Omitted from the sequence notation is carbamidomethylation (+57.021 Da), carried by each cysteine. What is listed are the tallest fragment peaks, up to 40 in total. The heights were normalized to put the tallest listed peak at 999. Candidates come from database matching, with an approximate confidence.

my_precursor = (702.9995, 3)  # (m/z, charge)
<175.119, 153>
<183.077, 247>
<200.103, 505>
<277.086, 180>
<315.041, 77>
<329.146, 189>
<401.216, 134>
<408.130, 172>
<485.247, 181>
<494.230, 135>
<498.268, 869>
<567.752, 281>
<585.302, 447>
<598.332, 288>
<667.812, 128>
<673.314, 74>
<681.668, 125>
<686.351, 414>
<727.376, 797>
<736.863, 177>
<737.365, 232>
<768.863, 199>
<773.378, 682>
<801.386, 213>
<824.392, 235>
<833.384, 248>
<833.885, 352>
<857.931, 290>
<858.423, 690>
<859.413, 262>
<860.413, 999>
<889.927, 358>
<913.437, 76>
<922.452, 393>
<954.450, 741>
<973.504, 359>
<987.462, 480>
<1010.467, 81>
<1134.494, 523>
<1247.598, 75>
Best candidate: RAQELEMEM(ox)LSSTSPPER (99%)
PTMs: oxidation on M9
Chemical formula: C85H143N25O33S2
Theoretical neutral mass: 2105.9722 Da
Mass error: +2.1 ppm
Source protein: D(2) dopamine receptor (DRD2, P14416)
Protein positions: 275-292
Protein's organism: Homo sapiens
Order taken from the database: R1-E4, P16-E17
Peaks accounted for:
- 175.119: y1
- 200.103: internal-AQ
- 277.086: internal-EM(ox)
- 329.146: internal-AQE
- 401.216: y3
- 408.130: internal-MEM(ox)
- 485.247: b4
- 494.230: b8 2+
- 498.268: y4
- 567.752: b9 2+
- 585.302: y5
- 598.332: b5
- 667.812: b11 2+
- 681.668: p-CH4SO 3+
- 686.351: y6
- 727.376: b6
- 773.378: y7
- 858.423: b7
- 860.413: y8
- 973.504: y9
- 987.462: b8
- 1134.494: b9

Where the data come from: Source species: Homo sapiens. Proteins were cut into peptides with trypsin. Fragment ions were generated by HCD.